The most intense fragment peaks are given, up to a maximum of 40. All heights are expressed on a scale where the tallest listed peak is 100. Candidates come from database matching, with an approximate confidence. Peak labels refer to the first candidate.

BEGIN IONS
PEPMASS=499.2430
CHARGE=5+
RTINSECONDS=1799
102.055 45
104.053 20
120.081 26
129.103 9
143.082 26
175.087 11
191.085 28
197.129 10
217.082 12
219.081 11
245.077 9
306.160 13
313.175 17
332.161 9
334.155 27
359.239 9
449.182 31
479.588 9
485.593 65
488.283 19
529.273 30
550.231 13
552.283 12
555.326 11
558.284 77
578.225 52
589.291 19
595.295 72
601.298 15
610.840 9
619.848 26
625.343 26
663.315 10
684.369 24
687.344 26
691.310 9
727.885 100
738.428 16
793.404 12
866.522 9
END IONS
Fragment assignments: 359.239 (y3) | 488.283 (y4) | 625.343 (y5) | 313.175 (y5^2+) | 738.428 (y6) | 866.522 (y7) | 555.326 (y9^2+) | 619.848 (y10^2+) | 684.369 (y11^2+) | 727.885 (y12^2+) | 485.593 (y12^3+) | 793.404 (y13^2+) | 529.273 (y13^3+) | 558.284 (y14^3+) | 601.298 (y15^3+) | 334.155 (b2) | 449.182 (b3) | 578.225 (b4) | 691.310 (b5) | 610.840 (y10-18^2+) | 306.160 (a2) | 550.231 (a4) | 663.315 (a5) | 191.085 (internal-SM-28) | 217.082 (internal-ES) | 219.081 (internal-SM) | 245.077 (internal-DE) | 102.055 (imm(E)) | 104.053 (imm(M)) | 120.081 (imm(F))
Likeliest peptide: FWDEIESMSEEDKKIHEAIR
Confidence in the match: confident, 99%
Could also be: none
Precursor error: +3.9 ppm
Bonds covered: 15 of 19
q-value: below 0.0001
Protein: Glutamate synthase large subunit archaeal subunit 1 (MMP0080, Q6M138)
Residues: 252-271
Residues whose order the peaks leave open: F1-W2, D12-K13, A18-R20

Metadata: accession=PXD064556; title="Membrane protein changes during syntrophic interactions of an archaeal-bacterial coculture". Organisms in this study: Nitratidesulfovibrio vulgaris str. Hildenborough and Methanococcus maripaludis S2. Sample details: treatment: monoculture; material: whole cells; medium: CCMA medium, anaerobic, 37 °C; time: stationary phase. Cleavage enzyme: trypsin. The measurements used Orbitrap Exploris 480 as the mass spectrometer and HCD for fragmentation.